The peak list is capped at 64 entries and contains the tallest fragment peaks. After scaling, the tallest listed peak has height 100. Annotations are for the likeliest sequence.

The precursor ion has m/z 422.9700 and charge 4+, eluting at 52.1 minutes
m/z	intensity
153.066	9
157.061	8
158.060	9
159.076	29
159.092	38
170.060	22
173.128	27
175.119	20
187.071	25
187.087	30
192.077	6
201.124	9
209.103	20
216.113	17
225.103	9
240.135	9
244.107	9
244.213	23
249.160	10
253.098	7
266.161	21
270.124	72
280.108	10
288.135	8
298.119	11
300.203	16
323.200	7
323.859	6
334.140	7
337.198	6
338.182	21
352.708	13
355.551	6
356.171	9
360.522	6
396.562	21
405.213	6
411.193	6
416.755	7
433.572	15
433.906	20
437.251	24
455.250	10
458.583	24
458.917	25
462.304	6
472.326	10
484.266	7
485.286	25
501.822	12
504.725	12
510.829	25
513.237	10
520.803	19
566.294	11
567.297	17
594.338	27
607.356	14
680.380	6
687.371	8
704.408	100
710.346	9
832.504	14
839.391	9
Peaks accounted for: 175.12 (y1 +R); 338.18 (y2 +Y); 437.25 (y3 +V); 607.36 (y5 +GI); 704.41 (y6 +P); 352.71 (y6^2+); 832.50 (y7 +K); 416.76 (y7^2+); 485.29 (y8^2+ +H); 323.86 (y8^3+); 520.80 (y9^2+ +A); 594.34 (y10^2+ +F); 396.56 (y10^3+); 687.37 (y12^2+ +GE); 458.58 (y12^3+); 298.12 (b2-H2O); 288.14 (a2); 334.14 (int GEF); 337.20 (int AHK); 356.17 (int FAH); 484.27 (int FAHK); 159.09 (imm(W)); 458.92 (y12^3+ isotope)
Ranking:
1. EWGEFAHKPGIVYR, probability 0.99
PTMs: none
Molecular formula: C80H113N21O20
Calculated mass: 1687.8471 Da
Explained intensity: 43%
Bond coverage: 10 of 13
Taxon: Entamoeba histolytica
Order taken from the database: E1-W2, G3-E4, G10-I11

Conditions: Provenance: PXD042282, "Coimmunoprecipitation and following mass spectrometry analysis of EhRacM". The sample material stems from Entamoeba histolytica HM-1:IMSS. Conditions of this sample: strain: HM-1:IMSS; material: trophozoites; genotype: empty vector (pEhEx-HA mock); treatment: DSP crosslinking; medium: BIS medium; extract: anti-HA co-immunoprecipitation eluate. The digest was prepared with trypsin. Source instrument: Orbitrap Fusion Lumos.